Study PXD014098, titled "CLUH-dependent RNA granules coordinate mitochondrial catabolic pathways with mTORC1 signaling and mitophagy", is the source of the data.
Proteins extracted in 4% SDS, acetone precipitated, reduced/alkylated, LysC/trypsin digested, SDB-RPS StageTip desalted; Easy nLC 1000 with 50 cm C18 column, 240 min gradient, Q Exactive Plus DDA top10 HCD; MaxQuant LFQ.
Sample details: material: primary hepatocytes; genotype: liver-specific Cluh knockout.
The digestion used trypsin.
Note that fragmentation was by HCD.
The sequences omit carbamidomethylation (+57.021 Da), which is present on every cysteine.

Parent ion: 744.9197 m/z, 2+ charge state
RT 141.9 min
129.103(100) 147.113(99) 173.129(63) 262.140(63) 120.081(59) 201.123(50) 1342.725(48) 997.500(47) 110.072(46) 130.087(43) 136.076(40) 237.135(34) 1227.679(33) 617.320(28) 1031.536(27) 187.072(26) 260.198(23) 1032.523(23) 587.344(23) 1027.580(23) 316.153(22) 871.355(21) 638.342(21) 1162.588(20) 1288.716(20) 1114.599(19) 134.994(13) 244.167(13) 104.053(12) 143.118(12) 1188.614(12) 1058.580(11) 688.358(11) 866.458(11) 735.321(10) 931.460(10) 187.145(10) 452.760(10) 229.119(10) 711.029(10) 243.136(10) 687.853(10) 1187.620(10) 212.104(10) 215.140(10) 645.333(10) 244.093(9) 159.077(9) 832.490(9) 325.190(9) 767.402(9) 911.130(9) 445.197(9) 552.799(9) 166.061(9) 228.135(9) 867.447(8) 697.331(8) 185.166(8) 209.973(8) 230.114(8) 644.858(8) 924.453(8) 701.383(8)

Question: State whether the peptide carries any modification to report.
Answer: Modifications to report: none.

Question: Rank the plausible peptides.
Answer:
1) SLDEIVRLTSIDK - almost certain

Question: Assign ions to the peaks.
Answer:
129.103,y1-H2O
130.087,y1-NH3
147.113,y1
173.129,a2
201.123,b2
262.140,y2
316.153,b3
445.197,b4
587.344,y10 2+
644.858,y11 2+
832.490,y7
1027.580,b9
1114.599,b10
1227.679,b11
1288.716,y11
1342.725,b12